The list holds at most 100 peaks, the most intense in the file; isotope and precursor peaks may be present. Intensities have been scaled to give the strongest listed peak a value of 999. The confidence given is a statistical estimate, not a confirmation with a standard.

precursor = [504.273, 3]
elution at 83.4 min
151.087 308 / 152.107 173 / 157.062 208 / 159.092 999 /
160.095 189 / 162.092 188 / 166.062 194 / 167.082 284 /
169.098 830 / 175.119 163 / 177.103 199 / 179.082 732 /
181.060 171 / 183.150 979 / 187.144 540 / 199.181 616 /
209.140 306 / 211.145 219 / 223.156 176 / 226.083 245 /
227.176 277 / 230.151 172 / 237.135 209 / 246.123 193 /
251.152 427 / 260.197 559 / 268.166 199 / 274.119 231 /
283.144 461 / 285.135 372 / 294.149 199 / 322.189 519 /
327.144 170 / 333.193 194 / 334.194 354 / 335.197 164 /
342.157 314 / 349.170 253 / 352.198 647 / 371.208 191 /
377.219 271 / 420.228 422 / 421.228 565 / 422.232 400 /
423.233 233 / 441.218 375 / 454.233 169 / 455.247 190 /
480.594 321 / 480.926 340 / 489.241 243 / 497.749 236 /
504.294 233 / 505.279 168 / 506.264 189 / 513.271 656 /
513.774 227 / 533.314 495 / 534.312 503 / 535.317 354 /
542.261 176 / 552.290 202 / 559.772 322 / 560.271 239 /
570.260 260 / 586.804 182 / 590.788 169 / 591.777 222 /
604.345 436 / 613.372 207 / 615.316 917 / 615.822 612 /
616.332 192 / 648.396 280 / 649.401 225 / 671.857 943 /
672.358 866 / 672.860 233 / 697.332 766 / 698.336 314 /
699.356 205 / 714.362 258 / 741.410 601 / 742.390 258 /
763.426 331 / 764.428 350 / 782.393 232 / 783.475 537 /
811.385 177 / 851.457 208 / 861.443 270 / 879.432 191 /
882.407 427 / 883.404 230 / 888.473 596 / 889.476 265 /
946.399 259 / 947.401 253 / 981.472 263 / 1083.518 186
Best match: APLGFHFHASWLK
Certainty: firm, 99%
Alternatives: none
PTMs: none; Chemical formula: C75H103N19O15; Matched intensity: 34%
Ion assignments:
b2-H2O 151.087
imm W 159.092
imm W 13C 160.095
b2 169.098
y2 260.197
int. PLG 268.166
int. GFH 342.157
y6++ 371.208
b8++ 454.233
y12+++ 480.594
y12+++ 13C 480.926
y8++ 513.271
y8++ 13C 513.774
y4 533.314
int. PLGFH 552.290
y9++ 586.804
y5 604.345
y10++ 615.316
y10++ 13C 615.822
y11++ 671.857
y11++ 13C 672.358
y11++ 13C2 672.860
y6 741.410
y7 888.473
y7 13C 889.476

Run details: The sample was taken from Bombyx mori. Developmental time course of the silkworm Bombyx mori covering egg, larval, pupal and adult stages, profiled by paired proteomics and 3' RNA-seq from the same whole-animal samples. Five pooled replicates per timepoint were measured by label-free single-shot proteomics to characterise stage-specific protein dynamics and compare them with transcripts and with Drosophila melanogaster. Sample details: material: whole animal; time: pupa, day 3 post-pupation; stage: pupa. Enzyme used for proteolysis: trypsin. Spectra were acquired by HCD fragmentation; the instrument was Orbitrap Exploris 480.